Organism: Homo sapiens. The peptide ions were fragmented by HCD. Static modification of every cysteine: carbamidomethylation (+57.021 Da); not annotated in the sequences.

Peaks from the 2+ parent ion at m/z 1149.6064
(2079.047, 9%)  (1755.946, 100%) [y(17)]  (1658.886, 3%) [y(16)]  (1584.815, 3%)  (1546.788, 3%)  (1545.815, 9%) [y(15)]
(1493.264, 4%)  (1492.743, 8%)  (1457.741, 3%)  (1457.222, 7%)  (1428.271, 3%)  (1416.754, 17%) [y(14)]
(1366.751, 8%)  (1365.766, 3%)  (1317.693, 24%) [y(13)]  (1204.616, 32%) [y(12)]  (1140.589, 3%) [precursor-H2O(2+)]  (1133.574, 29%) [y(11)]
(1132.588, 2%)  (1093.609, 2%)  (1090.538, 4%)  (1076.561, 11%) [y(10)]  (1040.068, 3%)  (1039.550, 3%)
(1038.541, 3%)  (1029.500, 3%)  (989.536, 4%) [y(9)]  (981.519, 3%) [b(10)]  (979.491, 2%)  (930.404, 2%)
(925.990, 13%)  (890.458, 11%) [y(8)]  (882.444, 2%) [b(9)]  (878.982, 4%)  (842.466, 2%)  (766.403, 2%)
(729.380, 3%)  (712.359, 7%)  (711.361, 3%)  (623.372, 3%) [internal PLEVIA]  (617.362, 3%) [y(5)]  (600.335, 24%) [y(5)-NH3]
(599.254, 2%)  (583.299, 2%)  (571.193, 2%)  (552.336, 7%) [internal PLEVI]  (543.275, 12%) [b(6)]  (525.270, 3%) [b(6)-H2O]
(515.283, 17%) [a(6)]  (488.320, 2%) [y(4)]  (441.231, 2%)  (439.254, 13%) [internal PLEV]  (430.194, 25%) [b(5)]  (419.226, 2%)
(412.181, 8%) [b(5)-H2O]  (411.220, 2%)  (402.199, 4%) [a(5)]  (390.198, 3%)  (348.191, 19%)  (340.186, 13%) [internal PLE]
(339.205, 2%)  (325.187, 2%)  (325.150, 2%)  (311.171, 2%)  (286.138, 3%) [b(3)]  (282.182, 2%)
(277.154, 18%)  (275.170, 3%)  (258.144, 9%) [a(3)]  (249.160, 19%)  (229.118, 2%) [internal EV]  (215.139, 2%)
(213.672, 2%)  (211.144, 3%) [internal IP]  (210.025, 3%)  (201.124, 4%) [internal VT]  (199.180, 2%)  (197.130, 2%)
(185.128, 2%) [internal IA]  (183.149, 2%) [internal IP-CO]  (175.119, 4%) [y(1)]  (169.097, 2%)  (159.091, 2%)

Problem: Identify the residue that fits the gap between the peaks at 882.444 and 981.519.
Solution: The difference is 99.075, which corresponds to valine (V), residue mass 99.068.

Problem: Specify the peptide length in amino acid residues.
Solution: Peptide length = 23 residues.

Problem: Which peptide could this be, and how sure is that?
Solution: IGDSGIPLEVIAGSVSADELVTR (99%)

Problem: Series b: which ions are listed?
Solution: b3, b5, b6, b9 and b10.